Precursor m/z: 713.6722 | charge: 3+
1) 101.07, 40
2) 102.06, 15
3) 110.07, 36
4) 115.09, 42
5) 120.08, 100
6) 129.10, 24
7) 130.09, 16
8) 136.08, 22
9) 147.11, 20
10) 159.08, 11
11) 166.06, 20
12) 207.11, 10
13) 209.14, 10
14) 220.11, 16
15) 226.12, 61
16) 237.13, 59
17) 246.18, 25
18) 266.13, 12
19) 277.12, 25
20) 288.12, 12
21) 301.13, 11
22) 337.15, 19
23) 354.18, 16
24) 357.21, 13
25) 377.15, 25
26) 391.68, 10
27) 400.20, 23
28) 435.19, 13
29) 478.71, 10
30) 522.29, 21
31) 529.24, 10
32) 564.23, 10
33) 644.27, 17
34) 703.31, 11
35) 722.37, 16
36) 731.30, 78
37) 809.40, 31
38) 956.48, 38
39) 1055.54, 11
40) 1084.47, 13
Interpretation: VHYEDSPQQVFSAEFEVK (near certain)
Modified residues: none | Formula: C97H139N23O32 | Calculated monoisotopic mass: 2137.9956 Da | Mass error: -0.4 ppm | Matched intensity: 79% | Backbone bonds with an ion: 12 of 17 | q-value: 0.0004 | Organism: Equus caballus
Fragment ions:
1) 101.07, 40 "imm(Q)"
2) 102.06, 15 "imm(E)"
3) 110.07, 36 "imm(H)"
4) 115.09, 42 "?"
5) 120.08, 100 "imm(F)"
6) 129.10, 24 "y1-H2O"
7) 130.09, 16 "y1-NH3"
8) 136.08, 22 "imm(Y)"
9) 147.11, 20 "y1"
10) 159.08, 11 "internal-SA"
11) 166.06, 20 "?"
12) 207.11, 10 "?"
13) 209.14, 10 "a2"
14) 220.11, 16 "?"
15) 226.12, 61 "internal-PQ"
16) 237.13, 59 "b2"
17) 246.18, 25 "y2"
18) 266.13, 12 "?"
19) 277.12, 25 "internal-EF"
20) 288.12, 12 "internal-SAE"
21) 301.13, 11 "internal-HY"
22) 337.15, 19 "?"
23) 354.18, 16 "internal-PQQ"
24) 357.21, 13 "y3-H2O"
25) 377.15, 25 "?"
26) 391.68, 10 "?"
27) 400.20, 23 "b3"
28) 435.19, 13 "internal-FSAE"
29) 478.71, 10 "b8^2"
30) 522.29, 21 "y4"
31) 529.24, 10 "b4"
32) 564.23, 10 "?"
33) 644.27, 17 "b5"
34) 703.31, 11 "a6"
35) 722.37, 16 "y6"
36) 731.30, 78 "b6"
37) 809.40, 31 "y7"
38) 956.48, 38 "?"
39) 1055.54, 11 "y9"
40) 1084.47, 13 "b9"

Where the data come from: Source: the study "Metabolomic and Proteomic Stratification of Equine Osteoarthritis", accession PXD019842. Sample: Equus caballus. Sample conditions: material: synovial fluid; extract: native (no depletion). Protein digestion was performed with trypsin. Measurements were performed with Q Exactive as the instrument.